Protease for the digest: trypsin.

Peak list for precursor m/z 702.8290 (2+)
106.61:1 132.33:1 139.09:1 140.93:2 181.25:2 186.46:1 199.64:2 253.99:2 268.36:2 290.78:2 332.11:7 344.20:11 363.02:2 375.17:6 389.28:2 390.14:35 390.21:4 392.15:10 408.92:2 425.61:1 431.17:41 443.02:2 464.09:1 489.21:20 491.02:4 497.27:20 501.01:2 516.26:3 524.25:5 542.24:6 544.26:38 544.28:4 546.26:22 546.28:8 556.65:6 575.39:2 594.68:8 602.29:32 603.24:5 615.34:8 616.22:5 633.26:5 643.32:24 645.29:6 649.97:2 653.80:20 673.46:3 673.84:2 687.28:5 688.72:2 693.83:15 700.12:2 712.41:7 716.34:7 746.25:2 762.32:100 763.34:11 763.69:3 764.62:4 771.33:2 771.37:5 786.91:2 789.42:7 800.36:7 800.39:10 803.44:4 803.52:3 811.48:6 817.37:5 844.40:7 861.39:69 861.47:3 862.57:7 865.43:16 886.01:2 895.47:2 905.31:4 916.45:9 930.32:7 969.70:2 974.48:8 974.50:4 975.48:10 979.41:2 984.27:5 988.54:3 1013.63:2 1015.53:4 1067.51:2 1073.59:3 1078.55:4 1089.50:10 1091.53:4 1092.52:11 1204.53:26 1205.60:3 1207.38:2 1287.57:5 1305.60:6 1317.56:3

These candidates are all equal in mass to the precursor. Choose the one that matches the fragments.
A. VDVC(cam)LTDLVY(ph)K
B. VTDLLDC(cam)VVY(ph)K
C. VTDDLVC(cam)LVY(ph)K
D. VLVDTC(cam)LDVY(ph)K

Choose C, VTDDLVC(cam)LVY(ph)K. Count of matched b and y ions: 6 for A, 8 for B, 14 for C and 5 for D.

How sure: high, 99%
Fragment ions: y2 (390.14), y3 (489.21), y4 (602.29), y5 (762.32), y6 (861.39), y7 (974.48), y8 (1089.50), y9 (1204.53), y10 (1305.60), b4 (431.17), b5 (544.26), b6 (643.32), b8 (916.45), b9 (1015.53), y10-H2O (1287.57), a5 (516.26), parent-H2O(2+) (693.83), int. TDD (332.11), int. C(cam)LVY(ph) (616.22), y7 isotope (975.48)